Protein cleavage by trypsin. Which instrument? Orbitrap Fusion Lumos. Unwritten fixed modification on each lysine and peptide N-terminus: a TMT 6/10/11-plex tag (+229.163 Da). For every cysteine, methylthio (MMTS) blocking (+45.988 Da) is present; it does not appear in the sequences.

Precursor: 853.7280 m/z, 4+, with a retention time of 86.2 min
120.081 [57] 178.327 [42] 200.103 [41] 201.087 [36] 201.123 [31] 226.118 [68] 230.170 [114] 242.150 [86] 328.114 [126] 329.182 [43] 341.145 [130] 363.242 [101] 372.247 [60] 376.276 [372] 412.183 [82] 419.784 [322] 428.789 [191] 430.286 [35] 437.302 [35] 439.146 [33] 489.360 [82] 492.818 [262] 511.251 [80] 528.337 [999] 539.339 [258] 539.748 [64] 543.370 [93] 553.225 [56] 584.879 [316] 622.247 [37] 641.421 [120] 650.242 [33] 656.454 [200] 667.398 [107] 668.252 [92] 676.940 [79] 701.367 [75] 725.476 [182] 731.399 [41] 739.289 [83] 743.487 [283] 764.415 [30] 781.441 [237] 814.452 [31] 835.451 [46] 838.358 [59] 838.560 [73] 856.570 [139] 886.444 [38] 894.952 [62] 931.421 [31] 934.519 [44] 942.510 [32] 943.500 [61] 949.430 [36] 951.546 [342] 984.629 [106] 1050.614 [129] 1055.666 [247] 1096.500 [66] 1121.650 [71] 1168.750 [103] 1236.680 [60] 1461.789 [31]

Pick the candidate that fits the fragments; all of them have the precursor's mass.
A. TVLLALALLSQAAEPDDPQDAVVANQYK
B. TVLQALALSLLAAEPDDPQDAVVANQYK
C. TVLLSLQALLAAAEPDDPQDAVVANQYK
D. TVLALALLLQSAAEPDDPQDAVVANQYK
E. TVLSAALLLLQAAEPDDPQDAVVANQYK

Answer: C
Counting the matched b and y ions gives 14 for A, 13 for B, 19 for C, 13 for D and 13 for E.

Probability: 99%
Ions assigned: y1 = 376.28, y6 = 951.55, b5 = 743.49, y2 = 539.34, b8 = 1055.67, y4 = 781.44, b4 = 656.45, b5-H2O = 725.48, b6 = 856.57, internal DPQ = 341.15, y7 = 1050.61, internal PDD = 328.11, whole tag = 230.17, y3 = 667.40, b7 = 984.63, b9 = 1168.75, b3 = 543.37, internal PDDPQD = 668.25, internal LQ = 242.15, internal PQDA = 412.18, internal PQDAV = 511.25, b6-H2O = 838.56, y8 = 1121.65, internal PQ = 226.12, y14²⁺ = 894.95, y9 = 1236.68, internal PDDPQ = 553.23, y5-NH3 = 835.45, y6-NH3 = 934.52, internal SLQ = 329.18, y11²⁺ = 731.40, internal QA = 200.10, y14-NH3²⁺ = 886.44, internal AE = 201.09, b2 = 430.29, internal LS = 201.12, y11 = 1461.79, y4-NH3 = 764.42